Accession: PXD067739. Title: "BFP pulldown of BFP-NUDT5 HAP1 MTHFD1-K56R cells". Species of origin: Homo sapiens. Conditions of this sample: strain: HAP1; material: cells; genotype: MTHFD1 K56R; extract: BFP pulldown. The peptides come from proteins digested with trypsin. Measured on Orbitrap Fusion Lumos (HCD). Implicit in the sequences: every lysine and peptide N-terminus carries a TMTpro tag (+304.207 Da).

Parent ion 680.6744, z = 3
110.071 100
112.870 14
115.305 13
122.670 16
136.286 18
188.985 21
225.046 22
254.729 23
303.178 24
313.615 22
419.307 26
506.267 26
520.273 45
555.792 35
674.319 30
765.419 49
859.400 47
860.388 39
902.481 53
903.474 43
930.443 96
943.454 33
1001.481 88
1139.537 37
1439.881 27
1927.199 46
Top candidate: FGQGAHHAAGQAGNEAGR (prob. 0.90)
Monoisotopic mass: 2039.0006 Da
Bond coverage: 7 of 17
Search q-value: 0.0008
Protein: Suprabasin (SBSN, Q6UWP8)
Organism: Homo sapiens
Neutral mass: 2039.001 Da
Order taken from the database: F1-A5, G10-Q11, A12-E15, A16-R18
Peak assignments: 110.071 [immonium H], 303.178 [y3+], 520.273 [b7++], 555.792 [b8++], 674.319 [y7+], 765.419 [b5+], 859.400 [y9+], 902.481 [b6+], 930.443 [y10+], 1001.481 [y11+]